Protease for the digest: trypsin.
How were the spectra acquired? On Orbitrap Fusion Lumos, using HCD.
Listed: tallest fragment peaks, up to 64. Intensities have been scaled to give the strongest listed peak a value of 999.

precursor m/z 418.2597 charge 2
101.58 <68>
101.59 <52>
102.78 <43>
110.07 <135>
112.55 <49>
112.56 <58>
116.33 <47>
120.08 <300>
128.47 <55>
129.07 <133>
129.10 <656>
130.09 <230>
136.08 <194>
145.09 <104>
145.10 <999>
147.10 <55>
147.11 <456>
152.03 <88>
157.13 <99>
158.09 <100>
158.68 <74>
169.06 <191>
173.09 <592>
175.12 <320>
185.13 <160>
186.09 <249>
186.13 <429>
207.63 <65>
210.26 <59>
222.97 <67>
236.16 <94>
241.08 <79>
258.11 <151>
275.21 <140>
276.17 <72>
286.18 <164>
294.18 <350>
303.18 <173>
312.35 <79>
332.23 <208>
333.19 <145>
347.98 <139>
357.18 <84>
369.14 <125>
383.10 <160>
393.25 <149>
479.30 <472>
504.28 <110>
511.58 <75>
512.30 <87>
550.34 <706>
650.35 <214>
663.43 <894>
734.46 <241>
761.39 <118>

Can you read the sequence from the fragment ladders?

For precursor m/z 418.2597 and charge 2+: neutral mass 834.505 Da.

y series (read from the C-terminus; start 19.018, water plus a proton):
y1 147.11: +128.09 = K
y2 275.21: +128.10 = K
y3 332.23: +57.02 = G
y4 479.30: +147.07 = F
y5 550.34: +71.04 = A
y6 663.43: +113.09 = L/I
y7 734.46: +71.03 = A
Delta (MH+ - last y): 101.05 = T

b ions in order from the N-terminus, measured from a proton (1.007):
b2 173.09: +172.08 = a gap (could be A + T, in either order)
b3 286.18: +113.09 = L/I
b5 504.28: +218.10 = a gap (could be A + F, in either order)
Subtract the last b ion from the whole peptide (MH+, less water): 313.22 = an unassigned stretch

Record: peptide TALAFGKK, matched; mass 834.496 Da, calculated. Telling L from I takes more than these masses.

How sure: secure, 99%
Fragment assignments: 120.08 is imm(F), 129.10 is y1-H2O, 130.09 is y1-NH3, 145.10 is a2, 147.11 is y1, 157.13 is internal-AL-CO, 173.09 is b2, 185.13 is internal-AL, 186.13 is internal-GK, 275.21 is y2, 286.18 is b3, 332.23 is y3, 333.19 is internal-FGK, 479.30 is y4, 504.28 is b5, 550.34 is y5, 663.43 is y6, 734.46 is y7